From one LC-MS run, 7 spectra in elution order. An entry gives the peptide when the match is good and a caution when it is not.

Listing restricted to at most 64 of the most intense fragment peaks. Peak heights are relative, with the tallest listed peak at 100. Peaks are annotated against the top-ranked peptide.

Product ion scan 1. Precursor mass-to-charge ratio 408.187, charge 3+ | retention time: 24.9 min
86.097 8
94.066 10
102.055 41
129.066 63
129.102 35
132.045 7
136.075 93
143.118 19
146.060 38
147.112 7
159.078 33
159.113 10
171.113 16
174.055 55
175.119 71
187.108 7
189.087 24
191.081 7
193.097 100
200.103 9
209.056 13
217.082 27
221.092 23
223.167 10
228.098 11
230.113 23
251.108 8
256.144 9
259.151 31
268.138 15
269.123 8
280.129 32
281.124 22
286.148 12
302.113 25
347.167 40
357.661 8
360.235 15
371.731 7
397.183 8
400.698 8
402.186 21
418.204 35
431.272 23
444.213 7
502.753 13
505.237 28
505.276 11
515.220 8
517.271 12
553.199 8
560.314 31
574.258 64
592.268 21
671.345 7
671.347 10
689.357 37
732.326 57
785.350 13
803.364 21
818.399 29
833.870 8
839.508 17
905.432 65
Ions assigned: no assignments
Potential peptides: not identified
Several fragments fit a peptide of similar m/z: GYVSEEEAGKR [z=3] - y1+ 175.119, b2+ 221.092, y3+ 360.235, y4+ 431.272, y5+ 560.314, y6+ 689.357, y7+ 818.399, y8+ 905.432

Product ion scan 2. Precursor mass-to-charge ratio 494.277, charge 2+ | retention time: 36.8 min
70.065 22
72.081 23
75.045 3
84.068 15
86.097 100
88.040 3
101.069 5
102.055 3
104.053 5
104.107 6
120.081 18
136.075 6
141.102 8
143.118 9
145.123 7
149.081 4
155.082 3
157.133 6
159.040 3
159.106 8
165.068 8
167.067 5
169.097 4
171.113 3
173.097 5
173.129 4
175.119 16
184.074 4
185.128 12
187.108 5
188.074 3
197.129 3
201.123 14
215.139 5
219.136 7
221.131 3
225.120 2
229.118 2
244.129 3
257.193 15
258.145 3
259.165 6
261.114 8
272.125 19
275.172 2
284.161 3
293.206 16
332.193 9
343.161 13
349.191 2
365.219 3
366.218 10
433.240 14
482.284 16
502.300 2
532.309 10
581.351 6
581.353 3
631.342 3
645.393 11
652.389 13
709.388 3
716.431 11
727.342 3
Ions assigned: no assignments
Potential peptides: no reliable match

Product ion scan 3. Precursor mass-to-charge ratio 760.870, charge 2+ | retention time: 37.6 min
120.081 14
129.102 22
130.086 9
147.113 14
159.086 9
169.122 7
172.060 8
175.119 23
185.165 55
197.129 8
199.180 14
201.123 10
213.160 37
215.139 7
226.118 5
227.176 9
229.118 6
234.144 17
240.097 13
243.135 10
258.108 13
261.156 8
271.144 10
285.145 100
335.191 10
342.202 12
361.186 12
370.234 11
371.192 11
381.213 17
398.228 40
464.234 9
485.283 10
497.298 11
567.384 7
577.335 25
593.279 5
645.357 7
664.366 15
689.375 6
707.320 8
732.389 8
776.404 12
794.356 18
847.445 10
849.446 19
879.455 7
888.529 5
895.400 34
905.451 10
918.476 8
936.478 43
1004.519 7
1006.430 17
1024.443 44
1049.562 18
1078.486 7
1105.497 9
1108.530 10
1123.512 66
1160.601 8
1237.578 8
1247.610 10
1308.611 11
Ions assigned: no assignments
Potential peptides: no reliable match
Several fragments fit a peptide of similar m/z: VLEQLSGQSPVFSK [z=2] - y1+ 147.113, b2+ 213.160, y2+ 234.144, b3+ 342.202, y3+ 381.213, y5+ 577.335, y6+ 664.366, y8+ 849.446, y9+ 936.478, y10+ 1049.562

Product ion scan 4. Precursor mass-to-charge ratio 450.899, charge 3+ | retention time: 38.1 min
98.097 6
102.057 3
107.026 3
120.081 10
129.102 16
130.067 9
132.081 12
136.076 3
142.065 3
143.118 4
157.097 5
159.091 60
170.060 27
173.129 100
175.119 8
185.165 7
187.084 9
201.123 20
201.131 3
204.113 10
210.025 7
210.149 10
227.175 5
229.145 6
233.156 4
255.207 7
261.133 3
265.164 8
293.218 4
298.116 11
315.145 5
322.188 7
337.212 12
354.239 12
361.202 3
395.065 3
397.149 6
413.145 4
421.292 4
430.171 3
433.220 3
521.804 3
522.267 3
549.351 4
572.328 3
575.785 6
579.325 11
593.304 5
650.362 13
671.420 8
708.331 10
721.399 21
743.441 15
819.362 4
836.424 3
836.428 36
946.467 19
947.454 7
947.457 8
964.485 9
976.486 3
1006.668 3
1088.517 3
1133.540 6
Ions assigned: no assignments
Potential peptides: no reliable match

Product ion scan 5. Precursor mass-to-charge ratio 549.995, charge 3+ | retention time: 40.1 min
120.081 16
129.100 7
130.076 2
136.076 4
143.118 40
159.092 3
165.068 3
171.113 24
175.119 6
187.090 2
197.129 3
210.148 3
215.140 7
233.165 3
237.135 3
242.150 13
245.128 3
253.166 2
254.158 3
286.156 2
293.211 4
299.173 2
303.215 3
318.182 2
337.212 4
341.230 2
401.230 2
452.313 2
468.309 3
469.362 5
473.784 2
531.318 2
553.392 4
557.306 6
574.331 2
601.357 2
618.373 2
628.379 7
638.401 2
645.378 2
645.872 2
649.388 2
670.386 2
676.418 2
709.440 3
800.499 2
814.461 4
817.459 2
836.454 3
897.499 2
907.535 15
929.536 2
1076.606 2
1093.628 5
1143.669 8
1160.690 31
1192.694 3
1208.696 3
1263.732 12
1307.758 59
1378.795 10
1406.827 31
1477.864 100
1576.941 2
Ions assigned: no assignments
Potential peptides: none found

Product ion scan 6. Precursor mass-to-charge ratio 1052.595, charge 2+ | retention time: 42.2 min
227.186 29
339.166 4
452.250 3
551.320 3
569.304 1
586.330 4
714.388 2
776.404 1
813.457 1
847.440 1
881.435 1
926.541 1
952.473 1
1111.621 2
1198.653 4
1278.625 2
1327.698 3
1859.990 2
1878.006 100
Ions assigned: no assignments
Potential peptides: none found

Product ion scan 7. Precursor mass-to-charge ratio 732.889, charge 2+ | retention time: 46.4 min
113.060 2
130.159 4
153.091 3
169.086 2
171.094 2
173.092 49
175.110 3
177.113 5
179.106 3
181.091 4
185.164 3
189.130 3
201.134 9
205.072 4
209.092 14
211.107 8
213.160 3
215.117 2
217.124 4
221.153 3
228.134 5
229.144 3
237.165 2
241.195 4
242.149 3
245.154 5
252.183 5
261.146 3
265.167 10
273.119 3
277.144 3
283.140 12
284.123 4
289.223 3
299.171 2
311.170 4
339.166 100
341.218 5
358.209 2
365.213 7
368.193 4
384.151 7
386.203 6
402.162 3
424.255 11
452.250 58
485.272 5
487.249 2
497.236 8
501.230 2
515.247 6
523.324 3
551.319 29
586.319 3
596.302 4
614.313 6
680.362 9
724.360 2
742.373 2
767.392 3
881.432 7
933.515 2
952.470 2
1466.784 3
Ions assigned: no assignments
Potential peptides: no confident match

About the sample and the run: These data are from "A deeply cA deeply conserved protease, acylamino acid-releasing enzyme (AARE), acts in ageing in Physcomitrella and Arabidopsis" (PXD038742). The study examines the role of acylamino acid-releasing enzymes (AARE), proteases acting on oxidized proteins, in plant ageing in the moss Physcomitrella and in Arabidopsis. Proteomics here covers immunoprecipitations of Citrine-tagged PpAARE isoforms from Physcomitrella protonema to identify the tagged protein and its interaction partners, including other AARE isoforms. Experimental condition: organism: Physcomitrella patens. Protease: trypsin. MS instrument: Q Exactive.